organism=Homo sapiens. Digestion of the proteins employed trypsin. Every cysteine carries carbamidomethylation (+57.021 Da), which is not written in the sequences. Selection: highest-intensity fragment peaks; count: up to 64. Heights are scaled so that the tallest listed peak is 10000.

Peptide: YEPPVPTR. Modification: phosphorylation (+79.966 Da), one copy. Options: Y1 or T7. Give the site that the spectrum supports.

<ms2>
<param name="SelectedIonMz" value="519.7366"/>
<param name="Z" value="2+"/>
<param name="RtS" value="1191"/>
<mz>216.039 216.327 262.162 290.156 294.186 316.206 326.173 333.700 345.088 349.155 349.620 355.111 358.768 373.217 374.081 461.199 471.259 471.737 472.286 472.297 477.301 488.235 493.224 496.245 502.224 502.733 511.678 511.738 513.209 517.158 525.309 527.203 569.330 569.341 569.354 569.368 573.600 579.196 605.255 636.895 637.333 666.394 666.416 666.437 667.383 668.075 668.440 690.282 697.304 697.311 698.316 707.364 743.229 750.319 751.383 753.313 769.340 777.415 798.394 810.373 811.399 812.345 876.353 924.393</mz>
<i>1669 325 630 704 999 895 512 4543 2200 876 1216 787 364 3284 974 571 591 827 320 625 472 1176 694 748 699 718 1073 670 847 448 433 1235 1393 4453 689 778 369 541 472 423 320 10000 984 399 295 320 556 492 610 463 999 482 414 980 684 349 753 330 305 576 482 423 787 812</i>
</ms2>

Y[+79.9663]EPPVPTR, modified at Y1. Ion evidence (y6++ at 333.700, y5 at 569.341 and y6 at 666.394) fits Y1, not T7.

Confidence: highly likely
Peaks accounted for: a1 (216.039) | y6++ (333.700) | a2 (345.088) | y3 (373.217) | y4 (472.286) | y5 (569.341) | y6 (666.394) | y7-H2O (777.415)